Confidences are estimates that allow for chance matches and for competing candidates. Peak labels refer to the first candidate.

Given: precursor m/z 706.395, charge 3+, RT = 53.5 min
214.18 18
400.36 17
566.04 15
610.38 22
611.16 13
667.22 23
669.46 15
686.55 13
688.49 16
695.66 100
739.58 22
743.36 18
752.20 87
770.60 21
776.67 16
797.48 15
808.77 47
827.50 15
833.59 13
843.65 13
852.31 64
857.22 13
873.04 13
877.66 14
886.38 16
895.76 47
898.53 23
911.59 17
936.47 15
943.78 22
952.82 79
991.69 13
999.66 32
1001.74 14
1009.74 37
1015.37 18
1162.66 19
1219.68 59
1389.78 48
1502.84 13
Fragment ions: y4 400.36, y6 669.46, y7 770.60, y9 999.66, y10 1162.66, y12^2 667.22, y13 1389.78, y13^2 695.66, y14 1502.84, y14^2 752.20, y15^2 808.77, y16^2 852.31, y17^2 895.76, y18^2 952.82, y19^2 1009.74, b2 214.18, b18^2 936.47, y13-H2O^2 686.55, y18-H2O^2 943.78, y11^2 or b12^2 610.38, b9 or y8 898.53, y11 or b12 1219.68
ID: VNNSSLIGIGYTQTLRPGVK (0.99)
PTMs: none
Chemical formula: C93H157N27O29
Matched intensity: 75%
Backbone bonds with an ion: 14 of 19
From protein: Non-selective voltage-gated ion channel VDAC2 (VDAC2, A0A6J0TT98)
Location: 274-293
Species: Pogona vitticeps
Order not fixed by the main ion series: I9-G10, T12-Q13, L15-R16, P17-G18, V19-K20

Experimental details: Source organism: Pogona vitticeps. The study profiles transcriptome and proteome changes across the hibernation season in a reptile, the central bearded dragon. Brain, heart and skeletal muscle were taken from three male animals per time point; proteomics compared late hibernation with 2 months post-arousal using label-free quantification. The digesting enzyme was trypsin. What were the spectra measured on? Orbitrap Fusion Lumos. Fragment m/z values are accurate only to about 0.5.